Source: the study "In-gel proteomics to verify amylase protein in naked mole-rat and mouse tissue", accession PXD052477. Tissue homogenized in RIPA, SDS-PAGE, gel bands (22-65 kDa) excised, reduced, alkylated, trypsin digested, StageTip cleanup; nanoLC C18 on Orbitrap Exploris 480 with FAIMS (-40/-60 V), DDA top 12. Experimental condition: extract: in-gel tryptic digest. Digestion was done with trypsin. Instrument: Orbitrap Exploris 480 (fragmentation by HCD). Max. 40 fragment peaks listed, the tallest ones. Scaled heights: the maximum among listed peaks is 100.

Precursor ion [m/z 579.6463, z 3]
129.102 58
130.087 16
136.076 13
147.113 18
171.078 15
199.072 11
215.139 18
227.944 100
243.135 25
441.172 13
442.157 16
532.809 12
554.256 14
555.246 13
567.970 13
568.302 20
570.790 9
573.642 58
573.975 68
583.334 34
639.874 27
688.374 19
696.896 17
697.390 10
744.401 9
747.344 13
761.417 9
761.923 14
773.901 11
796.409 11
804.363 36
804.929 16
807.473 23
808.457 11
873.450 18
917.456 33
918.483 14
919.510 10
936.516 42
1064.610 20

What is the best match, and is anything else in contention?
QSENLTKEYDRLLK (confidence 99%)

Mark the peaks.
129.10 (y1-H2O), 130.09 (y1-NH3), 136.08 (immonium Y), 147.11 (y1), 199.07 (b2-NH3), 215.14 (internal LT), 441.17 (b4-H2O), 442.16 (b4-NH3), 532.81 (y8++), 554.26 (b5-H2O), 555.25 (b5-NH3), 573.64 (p-H2O+++), 573.98 (p-H2O+++ iso1), 583.33 (y9++), 639.87 (y10++), 696.90 (y11++), 761.42 (y12++), 761.92 (y12++ iso1), 804.93 (y13++), 807.47 (y6), 936.52 (y7), 1064.61 (y8)

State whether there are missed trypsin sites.
2: after K7 and R11.

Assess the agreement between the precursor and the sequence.
The error is +3.8 ppm, given a calculated m/z of 579.6441.

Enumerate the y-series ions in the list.
y1, y6, y7, y8, y9, y10, y11, y12 and y13.

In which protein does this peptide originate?
B-cell receptor-associated protein (Bcap31, A0AAX6SFM9, Heterocephalus glaber), residues 238 to 251.